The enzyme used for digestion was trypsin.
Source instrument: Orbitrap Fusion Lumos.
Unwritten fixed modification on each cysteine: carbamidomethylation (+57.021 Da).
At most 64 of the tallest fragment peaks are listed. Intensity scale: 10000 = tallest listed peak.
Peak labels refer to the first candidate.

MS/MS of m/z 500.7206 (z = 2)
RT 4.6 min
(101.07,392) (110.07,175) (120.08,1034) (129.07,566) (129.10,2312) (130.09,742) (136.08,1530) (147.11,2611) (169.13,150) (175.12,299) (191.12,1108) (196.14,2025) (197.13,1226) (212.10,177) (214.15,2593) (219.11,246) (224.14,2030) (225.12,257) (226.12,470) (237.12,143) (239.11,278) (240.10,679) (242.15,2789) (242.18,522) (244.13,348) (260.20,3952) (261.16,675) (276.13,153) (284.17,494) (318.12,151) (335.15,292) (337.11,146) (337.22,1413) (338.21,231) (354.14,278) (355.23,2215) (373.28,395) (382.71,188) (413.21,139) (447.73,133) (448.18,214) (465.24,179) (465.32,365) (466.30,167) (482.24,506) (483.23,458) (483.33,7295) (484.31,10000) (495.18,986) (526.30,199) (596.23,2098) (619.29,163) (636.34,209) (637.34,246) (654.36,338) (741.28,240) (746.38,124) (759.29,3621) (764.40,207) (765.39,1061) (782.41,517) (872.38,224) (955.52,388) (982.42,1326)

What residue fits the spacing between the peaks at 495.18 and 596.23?
Peak-to-peak difference 101.05; matches threonine (T), residue mass 101.05.

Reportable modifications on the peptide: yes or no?
No, none to report.

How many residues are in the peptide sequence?
The peptide has 7 residues.

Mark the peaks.
a_1 101.07
Y immonium 136.08
y_1 175.12
a_2 214.15
b_2-H2O 224.14
b_2-NH3 225.12
b_2 242.15
y_2-NH3 318.12
y_2 335.15
y_3 495.18
y_4 596.23
y_5-H2O 741.28
y_5 759.29
y_6 872.38

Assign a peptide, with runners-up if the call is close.
QIYTCCR (very strong)

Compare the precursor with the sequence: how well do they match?
Theoretical m/z = 500.7206, thus error = 0.0 ppm.

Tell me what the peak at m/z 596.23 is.
For m/z 596.23, the assignment is y_4: the last 4 residues (TCCR), charge 1+.